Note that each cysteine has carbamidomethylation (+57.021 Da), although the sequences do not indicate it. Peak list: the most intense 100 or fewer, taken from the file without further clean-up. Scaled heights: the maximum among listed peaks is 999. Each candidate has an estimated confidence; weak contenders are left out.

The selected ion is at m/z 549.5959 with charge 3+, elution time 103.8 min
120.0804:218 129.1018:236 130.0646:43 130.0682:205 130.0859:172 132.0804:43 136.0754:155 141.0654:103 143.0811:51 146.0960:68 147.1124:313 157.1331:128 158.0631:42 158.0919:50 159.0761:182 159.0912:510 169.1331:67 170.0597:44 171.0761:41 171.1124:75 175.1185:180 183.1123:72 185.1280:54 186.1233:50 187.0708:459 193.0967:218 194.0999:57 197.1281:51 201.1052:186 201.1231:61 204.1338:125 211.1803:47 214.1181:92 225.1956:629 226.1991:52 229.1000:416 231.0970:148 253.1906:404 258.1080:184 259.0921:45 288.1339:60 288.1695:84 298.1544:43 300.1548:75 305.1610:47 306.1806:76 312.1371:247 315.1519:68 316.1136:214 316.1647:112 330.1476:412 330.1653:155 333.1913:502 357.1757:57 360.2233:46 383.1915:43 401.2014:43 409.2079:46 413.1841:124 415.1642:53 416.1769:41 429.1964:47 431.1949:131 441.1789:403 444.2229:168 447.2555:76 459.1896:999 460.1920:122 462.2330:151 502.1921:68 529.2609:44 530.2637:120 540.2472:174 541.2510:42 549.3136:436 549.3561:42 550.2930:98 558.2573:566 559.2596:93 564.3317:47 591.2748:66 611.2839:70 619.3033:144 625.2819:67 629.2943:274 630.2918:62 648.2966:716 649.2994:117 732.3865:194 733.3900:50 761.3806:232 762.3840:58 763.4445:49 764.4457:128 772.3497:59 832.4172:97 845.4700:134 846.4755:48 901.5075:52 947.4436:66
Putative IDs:
- (+26.02)-MATEVAADALGEEWK	0.90
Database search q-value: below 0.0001 | Source protein: Small ribosomal subunit protein eS6 (RPS6, P62753) | Location: 32-46 | Measured neutral mass: 1645.766 Da | Order taken from the database: none
Fragment matches: 129.1018 = y1-H2O+, 130.0682 = a1+, 130.0859 = y1-NH3+, 143.0811 = AA internal, 147.1124 = y1+, 157.1331 = AL-CO internal, 158.0631 = b1+, 159.0761 = AD-CO internal, 159.0912 = imm(W), 171.1124 = VA internal, 185.1280 = AL internal, 187.0708 = AD internal, 201.1052 = a2+, 229.1000 = b2+, 231.0970 = TE internal, 258.1080 = AAD internal, 259.0921 = EE internal, 300.1548 = EVA internal, 312.1371 = b3-H2O+, 316.1136 = GEE internal, 316.1647 = y2-NH3+, 330.1476 = b3+, 330.1653 = TEV internal, 333.1913 = y2+, 357.1757 = VAAD internal, 401.2014 = ATEV internal, 429.1964 = LGEE internal, 431.1949 = a4+, 441.1789 = b4-H2O+, 444.2229 = y3-H2O+, 459.1896 = b4+, 460.1920 = b4+ 13C, 462.2330 = y3+, 502.1921 = GEEW internal, 530.2637 = a5+, 540.2472 = b5-H2O+, 541.2510 = b5-H2O+ 13C, 558.2573 = b5+, 559.2596 = b5+ 13C, 591.2748 = y4+, 611.2839 = b6-H2O+, 629.2943 = b6+, 630.2918 = b6+ 13C, 648.2966 = y5+, 649.2994 = y5+ 13C, 761.3806 = y6+, 762.3840 = y6+ 13C, 832.4172 = y7+, 947.4436 = y8+

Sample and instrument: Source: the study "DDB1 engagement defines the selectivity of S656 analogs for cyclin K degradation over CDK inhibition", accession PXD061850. The sample originates from Homo sapiens. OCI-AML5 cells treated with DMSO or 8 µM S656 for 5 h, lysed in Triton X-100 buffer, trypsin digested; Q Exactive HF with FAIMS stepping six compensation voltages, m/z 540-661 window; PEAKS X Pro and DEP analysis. Recorded for this sample: strain: OCI-AML5; material: cells. Peptides were generated by digestion with trypsin. The instrument in this experiment was Q Exactive HF; ions were fragmented by HCD.